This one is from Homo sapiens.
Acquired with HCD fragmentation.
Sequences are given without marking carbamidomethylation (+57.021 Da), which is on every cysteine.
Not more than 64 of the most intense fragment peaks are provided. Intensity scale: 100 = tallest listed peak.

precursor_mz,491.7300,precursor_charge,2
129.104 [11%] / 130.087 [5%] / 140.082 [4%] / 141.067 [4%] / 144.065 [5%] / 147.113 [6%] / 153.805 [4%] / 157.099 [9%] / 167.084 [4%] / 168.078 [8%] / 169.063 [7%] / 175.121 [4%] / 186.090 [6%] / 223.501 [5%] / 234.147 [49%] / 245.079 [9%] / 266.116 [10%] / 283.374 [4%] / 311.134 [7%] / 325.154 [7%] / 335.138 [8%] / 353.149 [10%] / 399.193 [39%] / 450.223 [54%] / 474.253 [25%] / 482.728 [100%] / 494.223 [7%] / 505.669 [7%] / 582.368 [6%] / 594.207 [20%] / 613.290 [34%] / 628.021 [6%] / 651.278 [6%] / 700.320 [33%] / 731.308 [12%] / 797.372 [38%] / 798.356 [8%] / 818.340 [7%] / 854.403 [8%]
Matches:
1. QGPSYSESK: very high
Modified residues: none
Chemical formula: C41H63N11O17
Cleavages seen: 7 of 8
From protein: Poliovirus receptor (PVR, P15151)
Taxon: Homo sapiens
Observed mass: 981.445 Da
Residues whose order the peaks leave open: S6-E7
What each peak is:
129.104 [11%] <y1-H2O> / 130.087 [5%] <y1-NH3> / 140.082 [4%] <?> / 141.067 [4%] <?> / 144.065 [5%] <?> / 147.113 [6%] <y1> / 153.805 [4%] <?> / 157.099 [9%] <?> / 167.084 [4%] <?> / 168.078 [8%] <b2-H2O> / 169.063 [7%] <b2-NH3> / 175.121 [4%] <?> / 186.090 [6%] <b2> / 223.501 [5%] <?> / 234.147 [49%] <y2> / 245.079 [9%] <?> / 266.116 [10%] <b3-NH3> / 283.374 [4%] <?> / 311.134 [7%] <?> / 325.154 [7%] <?> / 335.138 [8%] <?> / 353.149 [10%] <b4-NH3> / 399.193 [39%] <y7²⁺> / 450.223 [54%] <y4> / 474.253 [25%] <?> / 482.728 [100%] <parent-H2O²⁺> / 494.223 [7%] <?> / 505.669 [7%] <?> / 582.368 [6%] <?> / 594.207 [20%] <?> / 613.290 [34%] <y5> / 628.021 [6%] <?> / 651.278 [6%] <?> / 700.320 [33%] <y6> / 731.308 [12%] <b7-H2O> / 797.372 [38%] <y7> / 798.356 [8%] <?> / 818.340 [7%] <b8-H2O> / 854.403 [8%] <y8>